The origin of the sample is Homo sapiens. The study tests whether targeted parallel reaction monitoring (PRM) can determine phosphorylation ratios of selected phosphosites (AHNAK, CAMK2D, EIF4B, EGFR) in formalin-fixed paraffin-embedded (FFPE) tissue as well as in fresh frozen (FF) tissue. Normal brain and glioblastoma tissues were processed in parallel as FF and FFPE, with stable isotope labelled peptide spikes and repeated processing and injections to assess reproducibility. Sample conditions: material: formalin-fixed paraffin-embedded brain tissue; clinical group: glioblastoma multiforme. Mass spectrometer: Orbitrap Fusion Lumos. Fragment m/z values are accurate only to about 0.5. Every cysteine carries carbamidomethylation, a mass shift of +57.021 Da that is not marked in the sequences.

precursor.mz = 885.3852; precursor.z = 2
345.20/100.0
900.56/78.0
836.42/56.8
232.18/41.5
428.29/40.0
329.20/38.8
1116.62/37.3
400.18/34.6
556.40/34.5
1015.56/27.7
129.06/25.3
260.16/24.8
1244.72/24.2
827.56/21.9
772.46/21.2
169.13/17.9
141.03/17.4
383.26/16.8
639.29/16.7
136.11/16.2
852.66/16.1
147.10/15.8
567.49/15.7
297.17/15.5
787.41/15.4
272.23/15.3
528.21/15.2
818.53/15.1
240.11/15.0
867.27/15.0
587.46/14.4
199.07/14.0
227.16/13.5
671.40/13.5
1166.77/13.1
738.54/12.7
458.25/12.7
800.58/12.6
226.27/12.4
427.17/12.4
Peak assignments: 147.10: y1 | 345.20: y3 | 458.25: y4 | 587.46: y5 | 900.56: y8 | 1015.56: y9 | 1116.62: y10 | 1244.72: y11 | 260.16: b2 | 427.17: b3 | 129.06: y1-H2O | 329.20: b3-H3PO4 | 428.29: b4-H3PO4 | 556.40: b5-H3PO4 | 772.46: b7-H3PO4 | 232.18: a2 | 836.42: precursor-H3PO4^2
Possible identities: {"CVS[Phospho]VQTDPTDEIPTK": "high"}
Formula: C70H117N18O31PS
Mass error: -1.8 ppm
Intensity explained: 62%
Backbone bonds with an ion: 10 of 14
From protein: Protein SON (SON, P18583)
Residues: 92-106
Protein's organism: Homo sapiens
Precursor neutral mass: 1768.756 Da
Order not fixed by the main ion series: C1-V2, P8-D10, P13-T14